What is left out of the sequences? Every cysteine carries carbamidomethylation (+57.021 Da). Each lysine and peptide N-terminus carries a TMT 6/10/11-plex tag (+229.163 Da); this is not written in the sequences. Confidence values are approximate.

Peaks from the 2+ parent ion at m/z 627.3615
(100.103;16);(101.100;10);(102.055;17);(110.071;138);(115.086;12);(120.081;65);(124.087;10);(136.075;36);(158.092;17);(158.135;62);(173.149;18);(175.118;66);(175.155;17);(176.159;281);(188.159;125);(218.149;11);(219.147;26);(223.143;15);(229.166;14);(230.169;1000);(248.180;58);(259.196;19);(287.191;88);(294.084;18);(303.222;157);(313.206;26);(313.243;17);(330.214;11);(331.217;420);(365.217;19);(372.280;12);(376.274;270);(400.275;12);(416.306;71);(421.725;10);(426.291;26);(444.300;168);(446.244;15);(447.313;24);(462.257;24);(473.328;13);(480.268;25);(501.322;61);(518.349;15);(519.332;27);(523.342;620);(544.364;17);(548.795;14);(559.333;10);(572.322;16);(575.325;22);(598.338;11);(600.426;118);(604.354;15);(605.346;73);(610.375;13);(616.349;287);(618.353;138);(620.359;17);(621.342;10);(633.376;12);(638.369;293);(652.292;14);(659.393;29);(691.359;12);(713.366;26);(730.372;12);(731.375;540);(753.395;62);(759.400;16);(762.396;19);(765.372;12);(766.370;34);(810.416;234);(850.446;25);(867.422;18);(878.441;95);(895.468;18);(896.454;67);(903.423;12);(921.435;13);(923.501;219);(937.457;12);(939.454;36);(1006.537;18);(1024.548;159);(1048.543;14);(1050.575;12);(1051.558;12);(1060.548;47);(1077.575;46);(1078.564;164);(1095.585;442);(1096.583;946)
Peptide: TLGDDFK 99%
PTMs: only the fixed ones
Elemental formula: C51[13C]8H94N10[15N]2O17
Theoretical neutral mass: 1252.7069 Da
Explained intensity: 56%
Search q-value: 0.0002
Source protein: Uncharacterized protein (NEMVEDRAFT_v1g215413, A7SPH4)
Location: 298-304
Organism: Nematostella vectensis
Observed mass: 1252.708 Da
Residues the ladder does not order: none
Peak assignments: 376.274 [y1]; 523.342 [y2]; 638.369 [y3]; 753.395 [y4]; 810.416 [y5]; 923.501 [y6]; 462.257 [y6 2+]; 331.217 [b1]; 444.300 [b2]; 501.322 [b3]; 616.349 [b4]; 731.375 [b5]; 878.441 [b6]; 620.359 [y3-H2O]; 621.342 [y3-NH3]; 426.291 [b2-H2O]; 598.338 [b4-H2O]; 713.366 [b5-H2O]; 303.222 [a1]; 416.306 [a2]; 473.328 [a3]; 850.446 [a6]; 618.353 [precursor-H2O 2+]; 120.081 [imm. F]; 230.169 [intact tag]

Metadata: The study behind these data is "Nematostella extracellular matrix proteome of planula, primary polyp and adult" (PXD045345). Source organism: Nematostella vectensis. Conditions of this sample: material: decellularized mesoglea (extracellular matrix). Proteolysis was carried out with trypsin. Instrument = Q Exactive.